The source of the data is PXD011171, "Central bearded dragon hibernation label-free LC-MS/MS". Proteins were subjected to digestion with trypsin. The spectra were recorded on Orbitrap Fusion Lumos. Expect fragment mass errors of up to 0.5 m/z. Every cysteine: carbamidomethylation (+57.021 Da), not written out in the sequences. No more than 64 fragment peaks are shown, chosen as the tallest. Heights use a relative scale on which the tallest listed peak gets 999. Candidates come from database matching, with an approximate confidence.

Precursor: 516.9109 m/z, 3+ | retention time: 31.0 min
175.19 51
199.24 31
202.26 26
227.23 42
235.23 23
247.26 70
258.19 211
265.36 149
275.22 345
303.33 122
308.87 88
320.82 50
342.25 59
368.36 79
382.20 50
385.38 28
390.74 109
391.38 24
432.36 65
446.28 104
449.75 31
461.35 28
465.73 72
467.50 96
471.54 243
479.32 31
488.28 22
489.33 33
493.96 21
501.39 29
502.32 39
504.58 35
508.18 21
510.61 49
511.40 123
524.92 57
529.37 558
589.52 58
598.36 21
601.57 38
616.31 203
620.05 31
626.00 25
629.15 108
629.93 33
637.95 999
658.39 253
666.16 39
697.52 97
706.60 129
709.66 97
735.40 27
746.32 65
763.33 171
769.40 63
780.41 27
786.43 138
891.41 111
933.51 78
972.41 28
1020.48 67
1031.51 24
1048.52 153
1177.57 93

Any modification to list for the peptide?
None to report.

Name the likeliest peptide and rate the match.
HHPEDFQEPEKR - 99%

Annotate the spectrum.
175.19 [y1 +R] | 303.33 [y2 +K] | 432.36 [y3 +E] | 529.37 [y4 +P] | 265.36 [y4^2] | 658.39 [y5 +E] | 786.43 [y6 +Q] | 933.51 [y7 +F] | 467.50 [y7^2] | 1048.52 [y8 +D] | 524.92 [y8^2] | 1177.57 [y9 +E] | 589.52 [y9^2] | 637.95 [y10^2 +P] | 706.60 [y11^2 +H] | 471.54 [y11^3] | 275.22 [b2 +HH] | 501.39 [b4 +PE] | 616.31 [b5 +D] | 308.87 [b5^2] | 763.33 [b6 +F] | 382.20 [b6^2] | 891.41 [b7 +Q] | 446.28 [b7^2] | 1020.48 [b8 +E] | 769.40 [y6-NH3] | 1031.51 [y8-NH3] | 697.52 [y11-H2O^2] | 598.36 [b5-H2O] | 247.26 [a2]

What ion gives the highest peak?
mz=637.95; ion=y10^2; description=the last 10 residues (PEDFQEPEKR), charge 2+

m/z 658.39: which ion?
m/z 658.39 = y5; the last 5 residues (EPEKR), charge 1+.